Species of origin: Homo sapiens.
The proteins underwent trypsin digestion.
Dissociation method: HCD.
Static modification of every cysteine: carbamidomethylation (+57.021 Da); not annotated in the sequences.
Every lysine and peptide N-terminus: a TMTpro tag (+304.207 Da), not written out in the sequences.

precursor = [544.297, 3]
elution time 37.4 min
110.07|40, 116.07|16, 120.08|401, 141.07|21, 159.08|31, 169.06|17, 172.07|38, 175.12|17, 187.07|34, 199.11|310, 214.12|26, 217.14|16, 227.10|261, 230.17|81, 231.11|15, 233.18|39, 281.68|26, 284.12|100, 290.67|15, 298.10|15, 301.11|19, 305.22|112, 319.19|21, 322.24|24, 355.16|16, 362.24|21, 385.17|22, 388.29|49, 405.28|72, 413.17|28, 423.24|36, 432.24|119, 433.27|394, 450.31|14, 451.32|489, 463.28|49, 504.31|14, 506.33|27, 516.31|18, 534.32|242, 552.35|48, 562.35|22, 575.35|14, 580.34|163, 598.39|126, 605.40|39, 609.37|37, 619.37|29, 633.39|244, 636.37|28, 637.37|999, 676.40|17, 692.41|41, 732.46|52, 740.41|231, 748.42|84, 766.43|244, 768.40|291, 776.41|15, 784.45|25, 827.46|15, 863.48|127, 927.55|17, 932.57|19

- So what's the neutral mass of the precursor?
  1629.869 Da, i.e. (m/z − 1.00728) × 3.

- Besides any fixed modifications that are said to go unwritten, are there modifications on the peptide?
  No modification to report.

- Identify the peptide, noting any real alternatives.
  QFGMPEGEK
Estimated confidence: 99%

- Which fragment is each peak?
  y1 +K 451.32 | y4 +EGE 766.43 | y5 +P 863.48 | y5^2 432.24 | b1 +Q 433.27 | b2 +F 580.34 | b3 +G 637.37 | b4 +M 768.40 | y2-H2O 562.35 | y2-H2O^2 281.68 | y3-H2O 619.37 | y4-H2O 748.42 | y5-H2O^2 423.24 | a1 405.28 | a2 552.35 | a3 609.37 | a4 740.41 | internal EG-CO 159.08 | internal EG-H2O 169.06 | internal EG 187.07 | internal PE-CO 199.11 | internal PE 227.10 | internal PEG 284.12 | internal PEGE 413.17 | immonium F 120.08 | tag ion 305.22
Likely also present: GTAVVNGEFK/3 at m/z 543.99, with b2 463.28 | b3 534.32 | y2 598.39 | b4 633.39 | b5 732.46 | y4 784.45